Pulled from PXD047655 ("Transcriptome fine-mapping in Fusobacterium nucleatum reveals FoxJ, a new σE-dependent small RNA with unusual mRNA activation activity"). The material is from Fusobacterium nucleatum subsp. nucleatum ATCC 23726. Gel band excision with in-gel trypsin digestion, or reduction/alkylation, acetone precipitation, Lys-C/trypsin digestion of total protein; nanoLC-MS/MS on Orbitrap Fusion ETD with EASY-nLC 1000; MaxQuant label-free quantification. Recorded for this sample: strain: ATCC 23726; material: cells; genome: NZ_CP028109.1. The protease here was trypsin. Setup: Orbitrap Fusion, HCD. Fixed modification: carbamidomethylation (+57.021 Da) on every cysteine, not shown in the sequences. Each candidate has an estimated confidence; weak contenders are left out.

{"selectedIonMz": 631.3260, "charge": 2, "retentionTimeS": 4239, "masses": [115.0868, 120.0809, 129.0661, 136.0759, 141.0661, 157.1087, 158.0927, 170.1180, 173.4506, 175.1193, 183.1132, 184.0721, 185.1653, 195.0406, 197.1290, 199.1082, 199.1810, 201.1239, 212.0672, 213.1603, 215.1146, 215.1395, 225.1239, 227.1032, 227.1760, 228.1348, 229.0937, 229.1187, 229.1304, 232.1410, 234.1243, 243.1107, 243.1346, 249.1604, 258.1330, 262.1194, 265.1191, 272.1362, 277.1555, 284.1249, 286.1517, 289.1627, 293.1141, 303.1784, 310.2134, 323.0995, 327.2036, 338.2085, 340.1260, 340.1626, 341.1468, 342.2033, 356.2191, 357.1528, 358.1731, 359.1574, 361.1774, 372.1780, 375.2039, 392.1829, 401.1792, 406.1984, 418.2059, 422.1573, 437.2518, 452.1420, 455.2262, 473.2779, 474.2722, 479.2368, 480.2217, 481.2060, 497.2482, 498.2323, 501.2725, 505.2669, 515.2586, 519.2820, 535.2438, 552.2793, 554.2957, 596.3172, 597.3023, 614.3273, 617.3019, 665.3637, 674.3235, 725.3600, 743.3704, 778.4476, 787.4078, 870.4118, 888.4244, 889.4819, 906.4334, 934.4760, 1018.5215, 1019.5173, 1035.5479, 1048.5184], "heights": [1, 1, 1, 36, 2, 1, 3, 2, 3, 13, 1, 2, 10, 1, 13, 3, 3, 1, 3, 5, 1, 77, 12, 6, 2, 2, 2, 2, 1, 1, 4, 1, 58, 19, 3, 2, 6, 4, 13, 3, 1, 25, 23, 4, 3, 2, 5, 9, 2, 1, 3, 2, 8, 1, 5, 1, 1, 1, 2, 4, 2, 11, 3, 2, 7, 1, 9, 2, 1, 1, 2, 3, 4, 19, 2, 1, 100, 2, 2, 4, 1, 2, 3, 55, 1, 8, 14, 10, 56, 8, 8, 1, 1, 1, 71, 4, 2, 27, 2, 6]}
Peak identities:
y1+ +R 175.1193
y2+ +G 232.1410
y3+ +G 289.1627
y4+ +E 418.2059
y5+ +P 515.2586
y5++ 258.1330
y6+ +V 614.3273
y7+ +E 743.3704
y8+ +Y 906.4334
y9+ +L 1019.5173
b2+ +EL 243.1346
b3+ +L 356.2191
b4+ +Y 519.2820
y1-H2O+ 157.1087
y1-NH3+ 158.0927
y2-NH3+ 215.1146
y3-NH3+ 272.1362
y4-NH3+ 401.1792
y5-H2O+ 497.2482
y5-NH3+ 498.2323
y6-H2O+ 596.3172
y6-NH3+ 597.3023
y7-H2O+ 725.3600
y8-H2O+ 888.4244
b2-H2O+ 225.1239
b3-H2O+ 338.2085
b4-H2O+ 501.2725
a2+ 215.1395
internal VP 197.1290
internal PE-CO 199.1082
internal LL-CO 199.1810
internal EV-CO 201.1239
internal PE 227.1032
internal LL 227.1760
internal EV 229.1187
internal LY-CO 249.1604
internal YE-CO 265.1191
internal LY 277.1555
internal PEG 284.1249
internal YE 293.1141
internal PEGG 341.1468
internal YEV 392.1829
internal LYE 406.1984
internal LYEV 505.2669
Imm-Y 136.0759
Best hit: ELLYEVPEGGR
ID confidence: 0.99
Modifications: none; Calculated monoisotopic mass: 1260.6350 Da; Precursor error: +1.9 ppm; Bond coverage: 9 of 10; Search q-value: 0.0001; Protein match: Beta-eliminating lyase (tnaA, D5RF17)
Probably co-isolated: NNQEIIDYVR [z=2] - b2+ 229.0937, b3+ 357.1528, y3+ 437.2518, y4+ 552.2793, y5+ 665.3637, y6+ 778.4476, y8+ 1035.5479